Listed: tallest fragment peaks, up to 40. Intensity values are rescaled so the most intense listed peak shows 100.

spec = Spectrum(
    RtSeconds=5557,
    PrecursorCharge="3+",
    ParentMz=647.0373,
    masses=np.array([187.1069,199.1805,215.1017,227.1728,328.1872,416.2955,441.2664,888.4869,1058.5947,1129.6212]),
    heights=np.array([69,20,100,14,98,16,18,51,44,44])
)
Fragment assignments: {"416.2955": "y3", "888.4869": "y8", "1058.5947": "y10", "1129.6212": "y11", "215.1017": "b2", "328.1872": "b3", "441.2664": "b4", "187.1069": "a2", "199.1805": "int. LI-CO", "227.1728": "int. LI"}
Suggested sequence: DVLIIGAGAAGLTAANDLRK
Probability: 0.90
PTMs: none; Formula: C84H147N25O27; Mass error: +0.1 ppm; Matched intensity: 100%; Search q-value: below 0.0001

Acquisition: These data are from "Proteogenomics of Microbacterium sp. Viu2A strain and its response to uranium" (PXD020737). The sample was sourced from Microbacterium sp. Proteins were digested with trypsin. Mass spectrometer: Q Exactive HF.